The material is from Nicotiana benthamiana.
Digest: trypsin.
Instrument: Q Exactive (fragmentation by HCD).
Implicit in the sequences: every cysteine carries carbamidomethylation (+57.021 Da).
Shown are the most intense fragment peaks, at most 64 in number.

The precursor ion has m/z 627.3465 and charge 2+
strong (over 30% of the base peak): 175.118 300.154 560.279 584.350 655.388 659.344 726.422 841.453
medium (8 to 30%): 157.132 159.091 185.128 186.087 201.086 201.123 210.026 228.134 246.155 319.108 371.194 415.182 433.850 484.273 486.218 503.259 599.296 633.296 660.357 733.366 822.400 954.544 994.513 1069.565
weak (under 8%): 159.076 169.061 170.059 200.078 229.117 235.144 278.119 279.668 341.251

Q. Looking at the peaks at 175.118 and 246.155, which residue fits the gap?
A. Here the gap is 71.037, a match for alanine (A) with its residue mass of 71.037.

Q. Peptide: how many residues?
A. 13 amino acid residues.

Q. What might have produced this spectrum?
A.
#1 LADLDAAPAAVAR	0.99

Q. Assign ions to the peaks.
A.
| m/z | ion |
|---|---|
| 584.35 | y6 |
| 841.45 | y9 |
| 300.15 | b3 |
| 726.42 | y8 |
| 655.39 | y7 |
| 175.12 | y1 |
| 1069.57 | y11 |
| 185.13 | b2 |
| 201.12 | int DL-CO |
| 157.13 | a2 |
| 246.16 | y2 |
| 954.54 | y10 |
| 415.18 | int ADLD |
| 599.30 | b6 |
| 371.19 | int LDAA |
| 229.12 | int DL |

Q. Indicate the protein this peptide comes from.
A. Phosphoenolpyruvate carboxylase (LOC104217758, A0A1U7VJ78, Nicotiana sylvestris), residues 564 to 576 (shared; other genes: 2).

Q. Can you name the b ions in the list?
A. b2, b3 and b6.

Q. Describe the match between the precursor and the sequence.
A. The m/z calculates to 627.3461, so the error is +0.7 ppm.